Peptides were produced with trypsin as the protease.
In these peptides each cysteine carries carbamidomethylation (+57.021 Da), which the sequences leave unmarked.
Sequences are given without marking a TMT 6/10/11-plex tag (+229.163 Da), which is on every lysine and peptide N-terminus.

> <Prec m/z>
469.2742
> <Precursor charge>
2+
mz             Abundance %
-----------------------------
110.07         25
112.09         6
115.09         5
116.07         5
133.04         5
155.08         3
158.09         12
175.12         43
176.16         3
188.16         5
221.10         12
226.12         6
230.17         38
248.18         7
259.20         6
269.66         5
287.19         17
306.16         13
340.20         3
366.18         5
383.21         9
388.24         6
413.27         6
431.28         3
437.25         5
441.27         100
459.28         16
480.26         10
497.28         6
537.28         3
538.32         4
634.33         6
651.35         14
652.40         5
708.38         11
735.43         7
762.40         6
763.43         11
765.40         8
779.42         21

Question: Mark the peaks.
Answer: 175.12: y1 +R | 497.28: y4 +PPQ | 651.35: y6 +PG | 287.19: b1 +G | 441.27: b3 +PG | 538.32: b4 +P | 763.43: b6 +PQ | 158.09: y1-NH3 | 383.21: y3-NH3 | 480.26: y4-NH3 | 537.28: y5-NH3 | 634.33: y6-NH3 | 259.20: a1 | 413.27: a3 | 735.43: a6 | 155.08: internal-PG | 226.12: internal-PQ | 112.09: imm R-NH3 | 230.17: cleaved tag

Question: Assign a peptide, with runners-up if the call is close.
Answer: GPGPPQR [0.85]

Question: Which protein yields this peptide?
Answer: Tyrosine-protein kinase JAK3 (JAK3, P52333), residues 34 to 40.